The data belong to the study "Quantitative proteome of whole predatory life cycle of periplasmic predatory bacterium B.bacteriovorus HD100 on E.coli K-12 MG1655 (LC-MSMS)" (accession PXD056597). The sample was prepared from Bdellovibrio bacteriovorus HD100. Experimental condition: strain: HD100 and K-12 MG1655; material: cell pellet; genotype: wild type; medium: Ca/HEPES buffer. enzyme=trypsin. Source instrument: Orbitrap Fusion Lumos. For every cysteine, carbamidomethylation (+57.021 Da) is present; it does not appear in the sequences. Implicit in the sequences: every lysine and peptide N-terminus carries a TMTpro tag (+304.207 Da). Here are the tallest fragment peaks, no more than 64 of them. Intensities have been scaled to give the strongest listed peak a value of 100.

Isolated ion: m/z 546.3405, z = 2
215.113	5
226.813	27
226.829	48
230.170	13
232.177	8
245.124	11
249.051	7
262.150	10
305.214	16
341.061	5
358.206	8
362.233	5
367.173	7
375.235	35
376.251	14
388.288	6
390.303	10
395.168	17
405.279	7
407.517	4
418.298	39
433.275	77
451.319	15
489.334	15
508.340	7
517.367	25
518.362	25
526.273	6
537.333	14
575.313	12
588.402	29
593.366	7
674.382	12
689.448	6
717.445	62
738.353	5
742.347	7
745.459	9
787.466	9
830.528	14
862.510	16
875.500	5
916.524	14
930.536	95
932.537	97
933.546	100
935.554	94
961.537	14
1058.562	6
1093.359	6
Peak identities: y2 +SR at 262.150, y3 +I at 375.235, y5 +AE at 575.313, y6 +V at 674.382, b1 +L at 418.298, b2 +V at 517.367, b3 +A at 588.402, b4 +E at 717.445, b5 +I at 830.528, y2-NH3 at 245.124, y3-NH3 at 358.206, a1 at 390.303, a4 at 689.448, precursor-H2O++ at 537.333, whole tag at 305.214
Peptide call: LVAEISR (highly likely, 95%)
PTMs: only the fixed ones
Theoretical neutral mass: 1090.6671 Da
Cleavages seen: 5 of 6
Organism: Bdellovibrio bacteriovorus
Precursor neutral mass: 1090.666 Da
Residues the ladder does not order: S6-R7